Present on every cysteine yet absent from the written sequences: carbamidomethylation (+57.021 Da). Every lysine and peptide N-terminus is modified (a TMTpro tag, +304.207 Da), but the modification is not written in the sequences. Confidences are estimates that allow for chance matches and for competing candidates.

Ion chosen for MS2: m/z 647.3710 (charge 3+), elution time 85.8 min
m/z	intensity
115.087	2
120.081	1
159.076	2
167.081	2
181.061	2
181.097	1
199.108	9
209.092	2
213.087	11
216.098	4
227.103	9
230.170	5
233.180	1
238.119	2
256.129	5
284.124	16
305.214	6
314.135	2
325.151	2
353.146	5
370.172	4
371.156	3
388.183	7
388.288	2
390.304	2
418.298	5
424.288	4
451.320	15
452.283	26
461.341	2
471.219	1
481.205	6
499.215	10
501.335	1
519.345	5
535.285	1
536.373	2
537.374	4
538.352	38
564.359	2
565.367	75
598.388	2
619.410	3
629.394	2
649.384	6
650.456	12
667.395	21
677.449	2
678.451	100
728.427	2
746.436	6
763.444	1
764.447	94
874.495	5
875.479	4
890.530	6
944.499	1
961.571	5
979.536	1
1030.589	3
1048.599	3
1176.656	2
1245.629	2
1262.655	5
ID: FLIPN[+0.9840]ASQPESK (95%)
Mods: deamidation on N5
Calculated monoisotopic mass: 1939.0912 Da
Precursor mass error: -0.0 ppm
Backbone bonds with an ion: 10 of 11
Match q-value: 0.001
From protein: 14-3-3 protein zeta/delta (Ywhaz, P63102)
Residues: 104-115
Protein's organism: Rattus norvegicus
Residues the ladder does not order: P4-N5
Peak assignments:
451.320 → y1
538.352 → y2
667.395 → y3
764.447 → y4
979.536 → y6
1262.655 → y9
452.283 → b1
565.367 → b2
678.451 → b3
890.530 → b5
961.571 → b6
1048.599 → b7
1176.656 → b8
649.384 → y3-H2O
746.436 → y4-H2O
874.495 → y5-H2O
875.479 → y5-NH3
1245.629 → y9-NH3
1030.589 → b7-H2O
424.288 → a1
537.374 → a2
650.456 → a3
159.076 → int. AS
199.108 → int. PE-CO
209.092 → int. PE-H2O
213.087 → int. PN[+0.9840]
216.098 → int. SQ
227.103 → int. PE
284.124 → int. PN[+0.9840]A
314.135 → int. PES
371.156 → int. PN[+0.9840]AS
499.215 → int. PN[+0.9840]ASQ
120.081 → imm. F
305.214 → cleaved tag

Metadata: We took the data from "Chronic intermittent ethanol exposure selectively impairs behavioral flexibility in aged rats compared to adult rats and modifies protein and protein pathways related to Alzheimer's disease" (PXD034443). Derived from Rattus norvegicus. The sample: material: hippocampus; time: young adult (8 weeks old at start); tmt mix: ethanol gavage and water gavage rats; fraction: 9. The sample was digested using trypsin. Measured on Q Exactive HF.